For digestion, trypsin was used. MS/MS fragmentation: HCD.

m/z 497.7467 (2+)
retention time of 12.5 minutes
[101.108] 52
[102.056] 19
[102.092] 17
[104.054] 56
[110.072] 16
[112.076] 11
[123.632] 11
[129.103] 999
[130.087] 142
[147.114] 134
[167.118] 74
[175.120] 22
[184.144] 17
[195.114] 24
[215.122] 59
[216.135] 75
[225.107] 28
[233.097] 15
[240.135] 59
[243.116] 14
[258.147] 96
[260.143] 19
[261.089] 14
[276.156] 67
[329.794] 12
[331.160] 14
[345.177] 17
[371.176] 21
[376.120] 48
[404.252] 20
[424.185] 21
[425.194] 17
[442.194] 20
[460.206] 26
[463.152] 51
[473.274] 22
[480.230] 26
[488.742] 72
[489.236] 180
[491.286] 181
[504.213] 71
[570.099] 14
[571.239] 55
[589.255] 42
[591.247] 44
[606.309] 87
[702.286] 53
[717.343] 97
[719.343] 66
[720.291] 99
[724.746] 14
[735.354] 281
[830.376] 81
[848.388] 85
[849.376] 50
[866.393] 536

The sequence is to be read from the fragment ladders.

From precursor m/z 497.7467 and charge 2+, the neutral mass comes to 993.479 Da.

y series from the C-terminal end, starting value H2O + H+ (19.018):
y1 147.114: +128.096 = K
y2 276.156: +129.042 = E
y3 404.252: +128.096 = K
y4 491.286: +87.034 = S
y5 606.309: +115.023 = D
y6 735.354: +129.045 = E
y7 866.393: +131.039 = M
What remains between the final y ion and the whole peptide (MH+)? 128.09 = K

The b ladder begins at 1.007 (a proton) and is read from the N-terminus:
b2 260.143: +259.136 = a gap, perhaps K + M
b4 504.213: +244.070 = a gap, perhaps D + E, or M(+15.99) + P
b5 591.247: +87.034 = S
b6 719.343: +128.096 = K
b7 848.388: +129.045 = E
The last b ion falls 128.09 short of MH+ minus water, which corresponds to K

Spectrum assigned to KMEDSKEK (calc. 993.480 Da).

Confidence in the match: high, 90%
Peak annotations: {"a1": 101.108, "imm E": 102.056, "imm M": 104.054, "y1-H2O": 129.103, "y1-NH3": 130.087, "y1": 147.114, "int(SK)": 216.135, "int(ME-CO)": 233.097, "b2-NH3": 243.116, "y2-H2O": 258.147, "b2": 260.143, "int(ME)": 261.089, "y2": 276.156, "int(DSK)": 331.160, "int(SKE)": 345.177, "b3-H2O": 371.176, "int(MED)": 376.120, "y3": 404.252, "int(EDSK)": 460.206, "int(MEDS)": 463.152, "y4-H2O": 473.274, "precursor-H2O 2+": 488.742, "precursor-NH3 2+": 489.236, "y4": 491.286, "b4": 504.213, "b5": 591.247, "y5": 606.309, "y6-H2O": 717.343, "b6": 719.343, "y6": 735.354, "b7-H2O": 830.376, "b7": 848.388, "y7-NH3": 849.376, "y7": 866.393}